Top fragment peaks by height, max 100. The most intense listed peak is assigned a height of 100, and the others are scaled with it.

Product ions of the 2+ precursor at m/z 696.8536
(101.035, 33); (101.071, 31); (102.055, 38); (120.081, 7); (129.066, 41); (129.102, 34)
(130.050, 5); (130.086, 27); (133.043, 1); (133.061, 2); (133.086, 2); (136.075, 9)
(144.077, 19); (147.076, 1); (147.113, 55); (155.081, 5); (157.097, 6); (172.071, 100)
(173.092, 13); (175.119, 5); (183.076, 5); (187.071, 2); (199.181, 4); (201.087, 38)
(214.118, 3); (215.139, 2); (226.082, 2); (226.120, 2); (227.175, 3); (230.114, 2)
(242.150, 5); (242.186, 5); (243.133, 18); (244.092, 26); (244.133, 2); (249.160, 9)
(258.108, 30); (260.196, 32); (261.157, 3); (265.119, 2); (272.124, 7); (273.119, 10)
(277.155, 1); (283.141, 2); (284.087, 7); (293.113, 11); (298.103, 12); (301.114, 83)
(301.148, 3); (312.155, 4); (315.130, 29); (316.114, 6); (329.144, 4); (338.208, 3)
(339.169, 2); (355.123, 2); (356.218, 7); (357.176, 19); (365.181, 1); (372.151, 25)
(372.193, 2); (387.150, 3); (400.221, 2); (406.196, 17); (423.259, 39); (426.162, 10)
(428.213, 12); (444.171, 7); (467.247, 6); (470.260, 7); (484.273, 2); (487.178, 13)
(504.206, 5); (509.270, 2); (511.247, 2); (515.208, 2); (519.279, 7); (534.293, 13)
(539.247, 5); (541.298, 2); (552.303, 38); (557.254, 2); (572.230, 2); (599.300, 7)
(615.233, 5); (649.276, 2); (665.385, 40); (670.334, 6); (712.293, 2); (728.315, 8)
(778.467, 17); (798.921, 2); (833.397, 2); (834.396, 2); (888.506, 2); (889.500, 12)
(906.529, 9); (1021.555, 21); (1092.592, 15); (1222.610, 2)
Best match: (carb)-GAEADQIIEYLK - 0.99
Modifications: carbamylation on the N-terminus | Formula: C61H97N15O22 | Calculated monoisotopic mass: 1391.6933 Da | Precursor error: -0.4 ppm | Backbone bonds with an ion: 11 of 11 | Protein: Aminoacyl tRNA synthase complex-interacting multifunctional protein 1 (AIMP1, Q12904) | Position in protein: 15-26 | Precursor neutral mass: 1391.693 Da | Order not shown by the fragments: none
Assigned peaks:
mz,ion
172.071,b2
301.114,b3
147.113,y1
665.385,y5
423.259,y3
201.087,int(AE)
552.303,y4
102.055,Imm-E
129.102,y1-18
101.035,b1
260.196,y2
101.071,Imm-Q
315.130,int(ADQ)
130.086,y1-17
244.092,int(DQ)
372.151,b4
1021.555,y8
144.077,a2
357.176,int(DQI)
243.133,int(IE)
778.467,y6
406.196,int(IEY)
1092.592,y9
173.092,int(AE-28)
534.293,y4-18
487.178,b5
428.213,int(ADQI)
298.103,int(EAD-18)
889.500,y7-17
293.113,int(EY)
273.119,a3
136.075,Imm-Y
249.160,int(YL-28)
906.529,y7
728.315,b7
444.171,int(EADQ)
356.218,int(IIE)
470.260,int(DQII)
519.279,int(IIEY)
272.124,int(AEA)
316.114,int(EAD)
183.076,int(AE-18)
242.186,y2-18
615.233,b6
242.150,int(QI)
199.181,int(II-28)
387.150,int(AEAD)
227.175,int(II)
338.208,int(IIE-18)
265.119,int(EY-28)
187.071,int(AD)
484.273,int(QIIE)
215.139,int(IE-28)
277.155,int(YL)

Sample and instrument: The sample was taken from Homo sapiens. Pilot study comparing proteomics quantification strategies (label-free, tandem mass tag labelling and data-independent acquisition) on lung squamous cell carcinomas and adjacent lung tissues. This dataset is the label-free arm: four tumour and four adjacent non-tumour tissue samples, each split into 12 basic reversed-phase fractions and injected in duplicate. Recorded for this sample: material: lung tissue; clinical group: lung squamous cell carcinoma tumor; method: label-free LC-MS/MS, Q Exactive, basic reversed-phase fractionation; fraction: bRPLC fraction 12. enzyme=trypsin. Ions fragmented via HCD.